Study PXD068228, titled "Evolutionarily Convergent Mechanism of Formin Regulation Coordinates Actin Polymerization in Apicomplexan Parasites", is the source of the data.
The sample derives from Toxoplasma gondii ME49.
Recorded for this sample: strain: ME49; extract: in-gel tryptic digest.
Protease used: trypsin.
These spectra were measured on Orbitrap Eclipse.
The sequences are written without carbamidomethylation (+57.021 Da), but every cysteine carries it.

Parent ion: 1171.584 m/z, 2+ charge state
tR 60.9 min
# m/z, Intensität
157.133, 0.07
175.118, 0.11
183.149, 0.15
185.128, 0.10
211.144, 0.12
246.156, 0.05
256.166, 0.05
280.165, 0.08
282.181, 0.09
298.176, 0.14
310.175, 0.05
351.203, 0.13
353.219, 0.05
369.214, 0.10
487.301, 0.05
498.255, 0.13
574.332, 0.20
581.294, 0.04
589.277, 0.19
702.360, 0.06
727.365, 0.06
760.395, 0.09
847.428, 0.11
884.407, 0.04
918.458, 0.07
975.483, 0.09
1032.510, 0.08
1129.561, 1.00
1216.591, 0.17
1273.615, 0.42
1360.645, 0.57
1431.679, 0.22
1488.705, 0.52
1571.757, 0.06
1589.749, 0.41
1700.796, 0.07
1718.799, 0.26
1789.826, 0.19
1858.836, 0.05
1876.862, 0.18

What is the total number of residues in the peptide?
27 residues in total.

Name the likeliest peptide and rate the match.
ALAPLSAETGASGSPGGASGESGALAR (99%)

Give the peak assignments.
1129.561 → y13
1360.645 → y16
1488.705 → y18
1273.615 → y15
1589.749 → y19
1718.799 → y20
1431.679 → y17
574.332 → y6
1789.826 → y21
1876.862 → y22
1216.591 → y14
183.149 → int(PL-CO)
298.176 → int(PLS)
498.255 → int(PLSAE)
211.144 → int(PL)
175.118 → y1
847.428 → y9
369.214 → int(APLS)
185.128 → b2
975.483 → y11
282.181 → int(LAP)
760.395 → y8
280.165 → int(PLS-H2O)
1032.510 → y12
1700.796 → y20-H2O
157.133 → a2
918.458 → y10
1571.757 → y19-H2O
246.156 → y2
487.301 → y5
353.219 → b4
256.166 → b3
1858.836 → y22-H2O

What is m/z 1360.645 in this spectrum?
The ion observed at m/z 1360.645 is y16. It represents the last 16 residues (SGSPGGASGESGALAR), charge 1+.

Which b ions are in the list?
b2, b3 and b4.